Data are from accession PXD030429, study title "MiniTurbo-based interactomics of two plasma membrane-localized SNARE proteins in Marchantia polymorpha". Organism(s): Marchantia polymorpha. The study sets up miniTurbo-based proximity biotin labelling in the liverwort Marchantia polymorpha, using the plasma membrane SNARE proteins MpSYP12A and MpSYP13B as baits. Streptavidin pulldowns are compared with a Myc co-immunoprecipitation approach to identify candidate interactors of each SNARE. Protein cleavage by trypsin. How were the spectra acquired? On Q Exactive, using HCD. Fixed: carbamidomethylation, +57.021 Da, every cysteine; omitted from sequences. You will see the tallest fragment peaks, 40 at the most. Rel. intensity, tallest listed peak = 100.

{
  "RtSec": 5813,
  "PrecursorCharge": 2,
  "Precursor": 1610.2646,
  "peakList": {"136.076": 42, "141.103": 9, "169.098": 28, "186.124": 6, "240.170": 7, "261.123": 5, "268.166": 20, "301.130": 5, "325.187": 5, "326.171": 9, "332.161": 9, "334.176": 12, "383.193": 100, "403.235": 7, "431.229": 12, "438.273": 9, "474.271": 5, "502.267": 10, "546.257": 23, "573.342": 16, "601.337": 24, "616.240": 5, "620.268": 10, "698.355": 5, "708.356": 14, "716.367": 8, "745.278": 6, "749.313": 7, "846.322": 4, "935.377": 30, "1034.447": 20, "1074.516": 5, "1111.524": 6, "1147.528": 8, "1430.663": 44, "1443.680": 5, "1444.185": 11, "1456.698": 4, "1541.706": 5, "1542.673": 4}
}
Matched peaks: 620.268 (y5), 749.313 (y6 +E), 935.377 (y8 +GE), 1034.447 (y9 +V), 1147.528 (y10 +I), 1430.663 (y12 +PW), 1443.680 (y26^2+), 334.176 (b3 +GIY), 431.229 (b4 +P), 502.267 (b5 +A), 601.337 (b6 +V), 716.367 (b7 +D), 1541.706 (y13-17), 698.355 (b7-18), 403.235 (a4), 474.271 (a5), 573.342 (a6), 141.103 (internal PA-28), 169.098 (internal PA), 261.123 (internal YP), 268.166 (internal PAV), 301.130 (internal HY), 326.171 (internal DPL), 332.161 (internal YPA), 383.193 (internal PAVD), 136.076 (Imm-Y), 1444.185 (y26^2+ isotope)
Matches:
#1 GIYPAVDPLDSTSTMLQPWIVGEEHYETA	high
Modified residues: none | Calculated mass: 3218.5118 Da | Mass error: +0.9 ppm | Intensity explained: 82% | Bond coverage: 11 of 28 | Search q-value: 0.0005 | Termini: one end was not made by the enzyme